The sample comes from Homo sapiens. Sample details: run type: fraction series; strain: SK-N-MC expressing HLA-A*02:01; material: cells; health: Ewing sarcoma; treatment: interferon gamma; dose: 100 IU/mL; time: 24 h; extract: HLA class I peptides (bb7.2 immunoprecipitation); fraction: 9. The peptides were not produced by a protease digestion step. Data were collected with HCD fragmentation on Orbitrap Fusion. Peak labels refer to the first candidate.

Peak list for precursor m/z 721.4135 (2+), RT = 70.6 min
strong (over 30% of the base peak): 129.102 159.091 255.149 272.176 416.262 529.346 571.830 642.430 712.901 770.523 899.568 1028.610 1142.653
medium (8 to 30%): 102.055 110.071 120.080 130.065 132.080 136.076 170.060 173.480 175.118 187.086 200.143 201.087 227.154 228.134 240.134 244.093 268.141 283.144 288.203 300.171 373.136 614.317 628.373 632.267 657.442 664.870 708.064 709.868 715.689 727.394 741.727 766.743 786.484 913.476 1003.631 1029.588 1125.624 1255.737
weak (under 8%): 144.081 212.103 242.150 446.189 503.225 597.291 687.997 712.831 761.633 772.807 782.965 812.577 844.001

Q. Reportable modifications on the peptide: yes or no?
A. No, nothing to report.

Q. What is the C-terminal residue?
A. The residue is leucine or isoleucine (L/I).

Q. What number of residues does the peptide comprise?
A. A total of 11 residues.

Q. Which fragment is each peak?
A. y2 +RL = 288.203, y3 +Q = 416.262, y4 +I = 529.346, y5 +I = 642.430, y6 +K = 770.523, y7 +E = 899.568, y8 +E = 1028.610, y9 +N = 1142.653, y9++ = 571.830, y10 +L = 1255.737, y10++ = 628.373, b2 +WL = 300.171, b7 = 913.476, y9-NH3 = 1125.624, a2 = 272.176, precursor-NH3++ = 712.901, internal LN = 228.134, internal IQ = 242.150, internal NE = 244.093, internal NEE = 373.136, imm. E = 102.055, imm. W = 159.091

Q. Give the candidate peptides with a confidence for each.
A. WLNEEKIIQRL
Confidence: 99%

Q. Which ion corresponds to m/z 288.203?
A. Ion y2 is the peak at m/z 288.203: the last 2 residues (RL), charge 1+.

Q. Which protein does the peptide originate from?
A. Serine/threonine-protein phosphatase 6 regulatory subunit 3 (PPP6R3, Q5H9R7), residues 185 to 195.

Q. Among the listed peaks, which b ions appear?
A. b2 and b7.

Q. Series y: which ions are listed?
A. y2, y3, y4, y5, y6, y7, y8, y9 and y10.